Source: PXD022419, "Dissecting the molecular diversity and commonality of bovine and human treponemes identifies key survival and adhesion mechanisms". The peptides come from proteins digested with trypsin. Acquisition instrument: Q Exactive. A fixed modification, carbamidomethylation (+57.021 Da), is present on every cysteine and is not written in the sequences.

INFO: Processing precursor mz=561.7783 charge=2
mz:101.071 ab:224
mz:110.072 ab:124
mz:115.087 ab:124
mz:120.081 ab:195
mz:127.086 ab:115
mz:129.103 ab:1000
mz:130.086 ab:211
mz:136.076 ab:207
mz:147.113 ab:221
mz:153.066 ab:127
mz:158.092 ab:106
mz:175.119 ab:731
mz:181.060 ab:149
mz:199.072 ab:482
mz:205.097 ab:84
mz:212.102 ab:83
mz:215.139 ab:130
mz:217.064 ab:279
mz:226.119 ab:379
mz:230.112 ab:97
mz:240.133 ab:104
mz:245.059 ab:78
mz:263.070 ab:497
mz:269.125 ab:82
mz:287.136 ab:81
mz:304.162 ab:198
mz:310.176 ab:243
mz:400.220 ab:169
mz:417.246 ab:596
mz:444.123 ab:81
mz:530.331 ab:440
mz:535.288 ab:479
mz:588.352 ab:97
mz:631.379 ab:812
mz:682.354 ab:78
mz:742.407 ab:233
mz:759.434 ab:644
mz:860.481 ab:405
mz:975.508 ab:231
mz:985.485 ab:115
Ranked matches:
#1 M[+15.9949]DTQTILER, probability 99%
Modifications: oxidation on M1; Theoretical neutral mass: 1121.5387 Da; Error: +3.0 ppm; Share of listed intensity explained: 58%; Cleavages seen: 8 of 8; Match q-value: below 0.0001; Neutral mass: 1121.542 Da
Ion assignments: y5 at 631.379; y1 at 175.119; y6 at 759.434; y3 at 417.246; b2 at 263.070; b2-CH4SO at 199.072; y4 at 530.331; y7 at 860.481; y6-NH3 at 742.407; y8 at 975.508; Imm-Q at 101.071; y2 at 304.162; y3-NH3 at 400.220; int. TI at 215.139; y1-NH3 at 158.092; int. TQ at 230.112; int. TQ-H2O at 212.102; y2-NH3 at 287.136; b2-H2O at 245.059